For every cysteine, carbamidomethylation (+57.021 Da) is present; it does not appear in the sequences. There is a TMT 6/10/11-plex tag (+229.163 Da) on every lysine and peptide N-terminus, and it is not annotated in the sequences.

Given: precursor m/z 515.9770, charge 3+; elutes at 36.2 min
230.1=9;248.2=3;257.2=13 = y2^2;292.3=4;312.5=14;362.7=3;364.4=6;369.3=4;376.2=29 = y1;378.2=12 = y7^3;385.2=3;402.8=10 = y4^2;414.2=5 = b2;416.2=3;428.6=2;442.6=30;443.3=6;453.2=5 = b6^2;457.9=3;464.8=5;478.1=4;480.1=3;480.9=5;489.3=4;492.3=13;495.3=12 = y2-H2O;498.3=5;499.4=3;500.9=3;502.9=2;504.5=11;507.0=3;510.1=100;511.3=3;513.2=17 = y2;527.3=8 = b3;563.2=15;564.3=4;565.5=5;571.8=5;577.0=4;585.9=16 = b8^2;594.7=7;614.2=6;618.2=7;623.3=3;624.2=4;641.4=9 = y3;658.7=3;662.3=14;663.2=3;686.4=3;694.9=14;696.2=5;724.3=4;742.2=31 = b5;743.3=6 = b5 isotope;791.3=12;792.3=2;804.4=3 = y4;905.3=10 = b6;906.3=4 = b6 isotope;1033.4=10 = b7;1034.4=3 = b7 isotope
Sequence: ALISQYQHK (confidence 99%)
Calculated monoisotopic mass: 1544.9081 Da | Backbone bonds with an ion: 6 of 8 | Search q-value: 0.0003 | Protein match: Dedicator of cytokinesis protein 3 (Dock3, Q8CIQ7) | Residues: 1520-1528 | Protein's organism: Mus musculus | Precursor neutral mass: 1544.909 Da | Residues whose order the peaks leave open: A1-L2, S4-Q5

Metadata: This sample is of Mus musculus origin. Proteins were proteolysed with trypsin. Fragmentation was done with CID. Fragment tolerance: 0.5 m/z.